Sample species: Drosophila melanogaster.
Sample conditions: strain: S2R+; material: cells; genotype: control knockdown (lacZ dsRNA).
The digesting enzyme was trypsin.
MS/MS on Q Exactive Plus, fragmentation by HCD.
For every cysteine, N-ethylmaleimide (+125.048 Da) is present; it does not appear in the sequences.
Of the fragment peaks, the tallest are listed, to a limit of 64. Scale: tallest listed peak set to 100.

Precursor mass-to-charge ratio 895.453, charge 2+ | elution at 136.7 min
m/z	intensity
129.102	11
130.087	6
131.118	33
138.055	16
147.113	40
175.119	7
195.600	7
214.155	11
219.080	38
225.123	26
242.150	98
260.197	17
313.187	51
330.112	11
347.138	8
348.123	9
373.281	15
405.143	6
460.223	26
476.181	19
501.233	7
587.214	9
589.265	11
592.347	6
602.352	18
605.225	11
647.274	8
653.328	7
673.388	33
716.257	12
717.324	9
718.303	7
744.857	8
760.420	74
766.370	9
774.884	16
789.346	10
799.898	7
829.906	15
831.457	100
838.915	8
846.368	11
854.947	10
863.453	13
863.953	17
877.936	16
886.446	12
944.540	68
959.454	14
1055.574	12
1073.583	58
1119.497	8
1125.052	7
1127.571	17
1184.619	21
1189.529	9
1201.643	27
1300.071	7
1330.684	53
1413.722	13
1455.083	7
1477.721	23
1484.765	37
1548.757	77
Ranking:
  IQAM[Oxidation]EQELASANDLLK	99%
PTMs: oxidation on M4 | Chemical formula: C75H128N20O28S | Monoisotopic mass: 1788.8928 Da | Explained intensity: 83% | Bonds covered: 14 of 15 | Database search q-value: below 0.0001
Fragment ions:
831.457: y8+
242.150: b2+
1548.757: y14+
760.420: y7+
944.540: y9+
1073.583: y10+
1330.684: y12+
313.187: b3+
147.113: y1+
219.080: int AM[Oxidation]
1484.765: y14-CH4SO+
673.388: y6+
1201.643: y11+
225.123: b2-NH3+
460.223: b4+
1477.721: y13+
1184.619: y11-NH3+
476.181: int QAM[Oxidation]E
602.352: y5+
863.953: precursor-CH4SO++ M+1
260.197: y2+
774.884: y14++
829.906: y15-H2O++
373.281: y3+
959.454: b8+
863.453: precursor-CH4SO++
1413.722: y13-CH4SO+
886.446: precursor-H2O++
1055.574: y10-H2O+
330.112: int AM[Oxidation]E-H2O
129.102: y1-H2O+
214.155: a2+
846.368: b7+
589.265: b5+
348.123: int AM[Oxidation]E
766.370: y14-NH3++
717.324: b6+
347.138: int QAM[Oxidation]
838.915: y15++
653.328: b6-CH4SO+
405.143: int M[Oxidation]EQ
130.087: y1-NH3+